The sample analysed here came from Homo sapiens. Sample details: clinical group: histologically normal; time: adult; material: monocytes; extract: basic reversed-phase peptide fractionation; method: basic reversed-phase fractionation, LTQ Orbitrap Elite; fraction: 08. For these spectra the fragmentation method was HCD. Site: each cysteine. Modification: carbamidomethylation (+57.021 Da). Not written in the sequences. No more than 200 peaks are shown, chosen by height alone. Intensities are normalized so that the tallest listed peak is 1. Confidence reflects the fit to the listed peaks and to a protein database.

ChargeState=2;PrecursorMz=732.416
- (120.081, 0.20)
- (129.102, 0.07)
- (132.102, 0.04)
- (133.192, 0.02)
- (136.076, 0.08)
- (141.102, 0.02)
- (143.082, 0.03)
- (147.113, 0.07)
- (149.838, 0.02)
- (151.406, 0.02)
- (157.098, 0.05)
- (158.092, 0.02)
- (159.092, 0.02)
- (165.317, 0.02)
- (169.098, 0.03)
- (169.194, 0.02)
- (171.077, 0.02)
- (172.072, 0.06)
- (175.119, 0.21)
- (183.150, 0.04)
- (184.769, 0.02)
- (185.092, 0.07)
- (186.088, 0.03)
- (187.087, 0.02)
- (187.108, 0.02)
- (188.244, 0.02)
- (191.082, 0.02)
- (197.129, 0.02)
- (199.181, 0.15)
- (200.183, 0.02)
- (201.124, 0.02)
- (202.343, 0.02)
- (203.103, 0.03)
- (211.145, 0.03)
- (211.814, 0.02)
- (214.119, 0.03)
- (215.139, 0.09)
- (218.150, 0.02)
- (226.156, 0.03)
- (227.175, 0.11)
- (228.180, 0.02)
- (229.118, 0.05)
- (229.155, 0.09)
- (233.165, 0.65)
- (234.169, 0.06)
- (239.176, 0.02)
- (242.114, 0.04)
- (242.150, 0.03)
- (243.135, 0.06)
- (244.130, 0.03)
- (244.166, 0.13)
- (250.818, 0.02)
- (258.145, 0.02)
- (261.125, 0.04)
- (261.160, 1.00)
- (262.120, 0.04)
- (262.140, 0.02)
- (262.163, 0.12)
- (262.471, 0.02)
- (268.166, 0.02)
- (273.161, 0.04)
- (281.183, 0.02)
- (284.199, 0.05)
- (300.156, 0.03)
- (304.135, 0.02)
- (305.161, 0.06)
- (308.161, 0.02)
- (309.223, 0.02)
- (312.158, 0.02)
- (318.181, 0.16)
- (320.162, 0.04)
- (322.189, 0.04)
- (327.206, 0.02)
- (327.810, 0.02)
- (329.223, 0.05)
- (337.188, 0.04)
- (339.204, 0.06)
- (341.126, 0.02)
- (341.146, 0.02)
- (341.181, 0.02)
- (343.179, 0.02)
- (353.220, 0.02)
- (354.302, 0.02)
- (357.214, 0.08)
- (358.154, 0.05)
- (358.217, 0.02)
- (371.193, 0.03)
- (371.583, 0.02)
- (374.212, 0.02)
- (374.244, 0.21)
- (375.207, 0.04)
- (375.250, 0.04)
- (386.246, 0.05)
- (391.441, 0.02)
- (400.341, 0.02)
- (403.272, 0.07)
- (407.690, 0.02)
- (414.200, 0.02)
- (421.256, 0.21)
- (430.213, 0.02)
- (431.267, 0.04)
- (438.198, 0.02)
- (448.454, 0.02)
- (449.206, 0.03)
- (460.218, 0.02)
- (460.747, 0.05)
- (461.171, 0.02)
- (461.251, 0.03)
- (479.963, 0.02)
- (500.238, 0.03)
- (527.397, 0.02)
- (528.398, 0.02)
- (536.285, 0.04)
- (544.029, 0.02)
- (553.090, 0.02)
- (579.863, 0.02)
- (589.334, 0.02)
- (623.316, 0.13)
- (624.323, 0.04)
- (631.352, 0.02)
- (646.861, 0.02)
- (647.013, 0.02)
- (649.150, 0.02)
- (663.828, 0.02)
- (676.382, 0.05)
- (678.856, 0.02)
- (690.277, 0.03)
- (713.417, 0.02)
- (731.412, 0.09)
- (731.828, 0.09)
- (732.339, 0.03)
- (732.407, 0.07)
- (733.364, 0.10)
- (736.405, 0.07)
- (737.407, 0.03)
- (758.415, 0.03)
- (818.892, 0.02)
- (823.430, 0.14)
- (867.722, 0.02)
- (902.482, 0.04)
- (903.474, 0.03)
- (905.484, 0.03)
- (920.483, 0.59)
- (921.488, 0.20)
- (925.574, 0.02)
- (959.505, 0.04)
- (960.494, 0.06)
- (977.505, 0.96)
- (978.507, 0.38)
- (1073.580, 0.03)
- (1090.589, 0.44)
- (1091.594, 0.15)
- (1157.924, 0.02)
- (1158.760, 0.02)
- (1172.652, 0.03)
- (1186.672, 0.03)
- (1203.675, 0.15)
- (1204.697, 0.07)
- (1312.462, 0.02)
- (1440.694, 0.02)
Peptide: FLLLGPSISDVFR - almost certain, 99%
Formula: C70H110N16O18 | Share of listed intensity explained: 63% | From protein: Neutral alpha-glucosidase AB (GANAB, Q14697) | Taxon: Homo sapiens | Measured neutral mass: 1462.817 Da | Order not shown by the fragments: F1-L2
Peak identities: 261.160 is b2; 977.505 is y9; 233.165 is a2; 920.483 is y8; 1090.589 is y10; 978.507 is y9 iso1; 374.244 is b3; 175.119 is y1; 421.256 is y3; 921.488 is y8 iso1; 120.081 is F immonium; 1091.594 is y10 iso1; 1203.675 is y11; 199.181 is internal-LL-CO; 823.430 is y7; 623.316 is y5; 262.163 is b2 iso1; 227.175 is internal-LL; 185.092 is internal-PS; 736.405 is y6; 234.169 is a2 iso1; 305.161 is y2-NH3; 157.098 is internal-PS-CO; 460.747 is y8++; 284.199 is internal-LLG; 242.114 is internal-GPS; 322.189 is y2; 536.285 is y4; 624.323 is y5 iso1; 902.482 is y8-H2O; 375.250 is b3 iso1; 461.251 is y8++ iso1; 449.206 is internal-SDVF; 737.407 is y6 iso1; 500.238 is internal-PSISD; 201.124 is internal-SI; 228.180 is internal-LL iso1; 268.166 is internal-LGP; 158.092 is y1-NH3; 200.183 is internal-LL-CO iso1